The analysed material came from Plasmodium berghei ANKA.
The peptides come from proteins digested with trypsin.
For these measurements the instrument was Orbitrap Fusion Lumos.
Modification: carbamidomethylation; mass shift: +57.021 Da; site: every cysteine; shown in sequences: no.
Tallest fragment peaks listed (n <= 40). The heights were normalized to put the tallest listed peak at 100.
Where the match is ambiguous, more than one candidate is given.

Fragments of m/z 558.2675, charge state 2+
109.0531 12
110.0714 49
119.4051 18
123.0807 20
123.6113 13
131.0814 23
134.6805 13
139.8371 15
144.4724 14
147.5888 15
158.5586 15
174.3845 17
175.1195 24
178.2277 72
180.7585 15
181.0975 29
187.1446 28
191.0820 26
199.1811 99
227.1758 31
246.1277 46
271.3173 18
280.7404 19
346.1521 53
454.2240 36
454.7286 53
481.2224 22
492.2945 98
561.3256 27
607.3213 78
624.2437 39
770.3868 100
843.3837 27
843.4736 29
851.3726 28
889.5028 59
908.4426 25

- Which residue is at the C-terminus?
  The residue is arginine (R).

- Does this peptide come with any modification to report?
  Yes, the peptide has cyclisation to pyroglutamate on the N-terminus.

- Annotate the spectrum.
  imm H	110.0714
y1	175.1195
a2	181.0975
b2-H2O	191.0820
b3	346.1521
y7++	454.2240
y4	492.2945
y5	607.3213
b5	624.2437
y6	770.3868

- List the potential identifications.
  (pyro)-QPHYDFGLR
Confidence: 0.99

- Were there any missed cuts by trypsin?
  The peptide contains none.

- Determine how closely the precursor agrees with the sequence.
  The theoretical value, m/z 558.2671, yields a relative error of +0.8 ppm.

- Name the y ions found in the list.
  y1, y4, y5, y6 and y7.